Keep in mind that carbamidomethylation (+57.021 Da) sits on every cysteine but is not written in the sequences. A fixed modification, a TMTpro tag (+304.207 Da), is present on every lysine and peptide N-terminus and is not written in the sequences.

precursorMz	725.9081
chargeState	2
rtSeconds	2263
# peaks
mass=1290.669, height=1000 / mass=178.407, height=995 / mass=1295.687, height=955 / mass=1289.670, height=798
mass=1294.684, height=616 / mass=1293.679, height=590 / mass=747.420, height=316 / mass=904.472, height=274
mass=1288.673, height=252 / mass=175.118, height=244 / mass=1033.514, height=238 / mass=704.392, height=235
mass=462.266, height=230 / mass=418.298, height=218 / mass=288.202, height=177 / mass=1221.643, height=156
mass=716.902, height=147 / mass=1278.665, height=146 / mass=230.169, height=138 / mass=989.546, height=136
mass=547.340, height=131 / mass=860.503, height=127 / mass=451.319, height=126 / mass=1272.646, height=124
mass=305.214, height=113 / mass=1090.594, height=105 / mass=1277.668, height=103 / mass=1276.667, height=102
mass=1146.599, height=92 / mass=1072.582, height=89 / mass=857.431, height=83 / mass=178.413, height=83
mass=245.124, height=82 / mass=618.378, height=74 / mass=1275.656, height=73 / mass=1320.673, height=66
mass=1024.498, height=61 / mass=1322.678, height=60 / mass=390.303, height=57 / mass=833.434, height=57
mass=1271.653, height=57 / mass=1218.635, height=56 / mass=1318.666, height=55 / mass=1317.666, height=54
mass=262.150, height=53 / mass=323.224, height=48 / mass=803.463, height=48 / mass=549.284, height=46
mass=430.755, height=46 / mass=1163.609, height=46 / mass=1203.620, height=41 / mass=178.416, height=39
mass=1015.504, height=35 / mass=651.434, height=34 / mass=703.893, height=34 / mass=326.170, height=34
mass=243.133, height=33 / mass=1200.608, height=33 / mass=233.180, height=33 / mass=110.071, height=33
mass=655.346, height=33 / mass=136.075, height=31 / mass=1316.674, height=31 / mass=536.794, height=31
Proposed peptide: LEAELETVSR
Certainty: near certain
Modified residues: only the fixed ones
Theoretical neutral mass: 1449.8000 Da
Mass error: +1.2 ppm
Matched intensity: 28%
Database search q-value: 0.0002
Source protein: CAP-Gly domain-containing linker protein 2 (CLIP2, Q9UDT6)
Stretches of unproven order: none
Assigned peaks: 175.118 is y1, 245.124 is y2-NH3, 262.150 is y2, 305.214 is intact tag, 390.303 is a1, 418.298 is b1, 462.266 is y4, 547.340 is b2, 618.378 is b3, 704.392 is y6, 716.902 is p-H2O^2, 747.420 is b4, 833.434 is y7, 860.503 is b5, 904.472 is y8, 989.546 is b6, 1015.504 is y9-H2O, 1033.514 is y9, 1072.582 is b7-H2O, 1090.594 is b7

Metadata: Source species: Homo sapiens. Cleavage enzyme: trypsin. Spectra were recorded on Orbitrap Fusion Lumos using HCD fragmentation.